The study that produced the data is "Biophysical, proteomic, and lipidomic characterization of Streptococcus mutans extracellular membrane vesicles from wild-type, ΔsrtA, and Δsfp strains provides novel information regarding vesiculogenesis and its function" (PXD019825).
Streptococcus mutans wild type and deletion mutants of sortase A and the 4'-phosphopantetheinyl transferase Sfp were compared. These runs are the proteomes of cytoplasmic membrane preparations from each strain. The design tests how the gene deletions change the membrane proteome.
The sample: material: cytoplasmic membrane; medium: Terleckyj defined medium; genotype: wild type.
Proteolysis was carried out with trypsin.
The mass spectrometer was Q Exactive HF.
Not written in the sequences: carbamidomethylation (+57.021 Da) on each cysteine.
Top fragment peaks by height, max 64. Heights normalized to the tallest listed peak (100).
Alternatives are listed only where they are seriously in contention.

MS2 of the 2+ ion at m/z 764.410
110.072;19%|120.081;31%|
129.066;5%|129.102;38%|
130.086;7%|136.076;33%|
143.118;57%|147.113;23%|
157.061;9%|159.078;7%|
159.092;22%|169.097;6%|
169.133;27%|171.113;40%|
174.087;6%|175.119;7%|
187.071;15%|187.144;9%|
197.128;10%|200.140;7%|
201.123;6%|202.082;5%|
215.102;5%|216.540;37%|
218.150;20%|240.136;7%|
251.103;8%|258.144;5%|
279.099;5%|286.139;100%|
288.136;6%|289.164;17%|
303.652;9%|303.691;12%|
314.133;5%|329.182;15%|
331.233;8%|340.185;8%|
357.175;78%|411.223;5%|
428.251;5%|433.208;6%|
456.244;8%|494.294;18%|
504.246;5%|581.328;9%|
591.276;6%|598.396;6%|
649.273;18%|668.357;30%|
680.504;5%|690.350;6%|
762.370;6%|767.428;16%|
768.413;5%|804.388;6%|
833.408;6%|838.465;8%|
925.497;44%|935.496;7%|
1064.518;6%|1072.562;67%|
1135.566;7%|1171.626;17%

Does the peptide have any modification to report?
Modifications to report: none.

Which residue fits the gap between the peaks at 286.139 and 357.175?
The residue mass of alanine (A) is 71.037, which matches the gap of 71.036.

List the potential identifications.
AVDAVFSAVSSYLAK
Confidence in the match: 0.99

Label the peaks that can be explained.
120.081 (imm. F), 129.102 (y1-H2O), 130.086 (y1-NH3), 136.076 (imm. Y), 143.118 (a2), 147.113 (y1), 159.078 (int SA), 171.113 (b2), 187.071 (int DA), 200.140 (y2-H2O), 201.123 (y2-NH3), 215.102 (int VD), 218.150 (y2), 251.103 (int SY), 258.144 (a3), 286.139 (b3), 329.182 (a4), 331.233 (y3), 357.175 (b4), 411.223 (y8-NH3++), 428.251 (a5), 433.208 (int DAVF), 456.244 (b5), 494.294 (y4), 581.328 (y5), 668.357 (y6), 690.350 (b7), 767.428 (y7), 838.465 (y8), 925.497 (y9), 1072.562 (y10), 1171.626 (y11)

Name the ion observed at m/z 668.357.
For m/z 668.357, the assignment is y6: the last 6 residues (SSYLAK), charge 1+.

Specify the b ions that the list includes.
b2, b3, b4, b5 and b7.

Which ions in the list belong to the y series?
y1, y2, y3, y4, y5, y6, y7, y8, y9, y10 and y11.

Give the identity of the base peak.
The peak at m/z 286.139 is the ion b3, which here means the first 3 residues (AVD), charge 1+.